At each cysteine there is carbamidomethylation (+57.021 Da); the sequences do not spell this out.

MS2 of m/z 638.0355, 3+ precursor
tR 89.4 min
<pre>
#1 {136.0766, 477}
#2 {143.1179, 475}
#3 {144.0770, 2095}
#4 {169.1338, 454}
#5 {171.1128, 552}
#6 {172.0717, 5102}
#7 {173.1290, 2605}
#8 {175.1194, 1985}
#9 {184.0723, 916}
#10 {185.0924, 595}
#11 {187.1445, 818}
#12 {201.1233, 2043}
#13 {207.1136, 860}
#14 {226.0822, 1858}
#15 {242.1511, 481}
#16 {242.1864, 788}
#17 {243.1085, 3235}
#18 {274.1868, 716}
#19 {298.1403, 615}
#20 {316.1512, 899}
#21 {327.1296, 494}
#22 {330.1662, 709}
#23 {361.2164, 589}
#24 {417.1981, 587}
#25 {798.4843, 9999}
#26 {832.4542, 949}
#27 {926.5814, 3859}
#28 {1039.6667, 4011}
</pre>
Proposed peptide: NGATTLDSILKPVLQSVR [45%] / NGATTLDSIIKPVLQSVR [45%]
Mass alone cannot separate the I and L versions.
Peak labels, taking the likeliest candidate:
<pre>
#1 {136.0766, 477} [unassigned]
#2 {143.1179, 475} [unassigned]
#3 {144.0770, 2095} [a2]
#4 {169.1338, 454} [unassigned]
#5 {171.1128, 552} [unassigned]
#6 {172.0717, 5102} [b2]
#7 {173.1290, 2605} [SI-CO internal]
#8 {175.1194, 1985} [y1]
#9 {184.0723, 916} [unassigned]
#10 {185.0924, 595} [unassigned]
#11 {187.1445, 818} [unassigned]
#12 {201.1233, 2043} [SI internal]
#13 {207.1136, 860} [unassigned]
#14 {226.0822, 1858} [b3-NH3]
#15 {242.1511, 481} [LQ internal]
#16 {242.1864, 788} [LK internal]
#17 {243.1085, 3235} [b3]
#18 {274.1868, 716} [y2]
#19 {298.1403, 615} [LDS-H2O internal]
#20 {316.1512, 899} [LDS internal]
#21 {327.1296, 494} [b4-NH3]
#22 {330.1662, 709} [TLD internal]
#23 {361.2164, 589} [y3]
#24 {417.1981, 587} [TLDS internal]
#25 {798.4843, 9999} [y7]
#26 {832.4542, 949} [unassigned]
#27 {926.5814, 3859} [y8]
#28 {1039.6667, 4011} [y9]
</pre>

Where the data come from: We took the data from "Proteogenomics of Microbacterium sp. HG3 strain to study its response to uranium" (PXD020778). Biological source: Microbacterium sp. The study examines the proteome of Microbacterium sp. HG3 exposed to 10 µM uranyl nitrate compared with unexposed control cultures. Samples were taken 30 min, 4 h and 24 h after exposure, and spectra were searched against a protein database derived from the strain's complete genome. Sample conditions: strain: HG3. Digestion protease: trypsin. MS used: Q Exactive HF.